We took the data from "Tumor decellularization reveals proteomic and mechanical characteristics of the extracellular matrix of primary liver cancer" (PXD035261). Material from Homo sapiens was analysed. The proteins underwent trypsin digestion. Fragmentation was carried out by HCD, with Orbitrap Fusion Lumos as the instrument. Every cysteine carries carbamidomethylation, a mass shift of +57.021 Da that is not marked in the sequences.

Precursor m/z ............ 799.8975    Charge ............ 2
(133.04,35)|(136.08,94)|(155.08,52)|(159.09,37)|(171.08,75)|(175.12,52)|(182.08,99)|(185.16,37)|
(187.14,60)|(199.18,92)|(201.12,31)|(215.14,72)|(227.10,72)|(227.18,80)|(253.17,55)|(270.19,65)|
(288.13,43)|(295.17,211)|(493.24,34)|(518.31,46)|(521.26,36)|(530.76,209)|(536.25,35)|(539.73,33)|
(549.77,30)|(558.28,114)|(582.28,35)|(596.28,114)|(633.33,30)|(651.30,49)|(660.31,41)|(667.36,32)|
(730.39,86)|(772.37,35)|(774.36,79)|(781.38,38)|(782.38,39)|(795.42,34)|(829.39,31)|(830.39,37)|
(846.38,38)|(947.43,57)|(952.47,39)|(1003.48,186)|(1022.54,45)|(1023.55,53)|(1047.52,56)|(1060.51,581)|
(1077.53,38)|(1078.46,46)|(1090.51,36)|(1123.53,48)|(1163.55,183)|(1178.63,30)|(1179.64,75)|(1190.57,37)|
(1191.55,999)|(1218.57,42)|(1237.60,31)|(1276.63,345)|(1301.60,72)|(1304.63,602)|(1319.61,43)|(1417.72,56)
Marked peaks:
Y immonium	136.08
y1	182.08
a2	187.14
internal-LL-CO	199.18
b2	215.14
internal-LL	227.18
y2	295.17
b9-H2O^2+	493.24
b4	518.31
b10^2+	530.76
b11^2+	596.28
b6	730.39
y7	782.38
b9	1003.48
b10	1060.51
a11	1163.55
b11	1191.55
y11	1237.60
a12	1276.63
b12	1304.63
b13	1417.72
Top candidate: ITFRPDSADGMLLY
Probability: 0.99
Other contenders: nothing close
Modifications: none | Elemental formula: C72H111N17O22S | Theoretical neutral mass: 1597.7810 Da | Intensity explained: 68% | Bond coverage: 10 of 13 | Species: Homo sapiens | Cleavage: one end was not made by the enzyme